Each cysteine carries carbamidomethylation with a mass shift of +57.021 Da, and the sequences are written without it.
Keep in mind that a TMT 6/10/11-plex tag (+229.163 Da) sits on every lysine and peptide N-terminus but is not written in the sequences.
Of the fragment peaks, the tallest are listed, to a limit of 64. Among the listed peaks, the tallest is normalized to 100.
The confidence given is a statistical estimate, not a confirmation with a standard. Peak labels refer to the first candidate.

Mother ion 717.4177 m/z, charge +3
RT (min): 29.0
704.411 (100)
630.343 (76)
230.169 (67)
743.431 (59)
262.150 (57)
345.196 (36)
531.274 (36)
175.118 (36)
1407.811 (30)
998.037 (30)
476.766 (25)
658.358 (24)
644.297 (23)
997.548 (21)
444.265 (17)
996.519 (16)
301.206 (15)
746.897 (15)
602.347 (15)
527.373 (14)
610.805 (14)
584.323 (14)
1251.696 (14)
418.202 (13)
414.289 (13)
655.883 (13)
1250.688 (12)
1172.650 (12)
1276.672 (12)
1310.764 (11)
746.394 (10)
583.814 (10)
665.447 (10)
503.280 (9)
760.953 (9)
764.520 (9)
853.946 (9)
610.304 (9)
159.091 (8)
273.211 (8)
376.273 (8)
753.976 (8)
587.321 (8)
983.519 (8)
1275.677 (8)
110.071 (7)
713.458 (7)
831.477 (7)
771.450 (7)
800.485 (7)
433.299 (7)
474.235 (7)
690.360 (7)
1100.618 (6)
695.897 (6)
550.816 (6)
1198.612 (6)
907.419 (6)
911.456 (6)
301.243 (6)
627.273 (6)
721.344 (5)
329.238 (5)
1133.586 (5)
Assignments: 175.118 = y1, 418.202 = y3, 644.297 = y5, 1100.618 = y7, 550.816 = y7++, 1310.764 = y9, 655.883 = y9++, 1407.811 = y10, 704.411 = y10++, 760.953 = y11++, 345.196 = b1, 531.274 = b2, 630.343 = b3, 743.431 = b4, 753.976 = b9++, 627.273 = y5-NH3, 695.897 = y10-NH3++, 503.280 = a2, 602.347 = a3, 764.520 = PPIKV internal, 159.091 = W immonium, 230.169 = whole tag
Top hit: DWVIPPIKVPENER - 0.99
PTMs: only the fixed ones | Precursor error: +0.5 ppm | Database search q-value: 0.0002 | Observed mass: 2149.231 Da

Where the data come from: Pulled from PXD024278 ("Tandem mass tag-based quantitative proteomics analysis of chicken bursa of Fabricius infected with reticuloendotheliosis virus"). The sample analysed here came from Gallus gallus. The sample: strain: specific-pathogen-free chicken; material: bursa of Fabricius; fraction: 5. The protease here was trypsin. The mass spectrometer used was Q Exactive Plus, with HCD as the fragmentation method.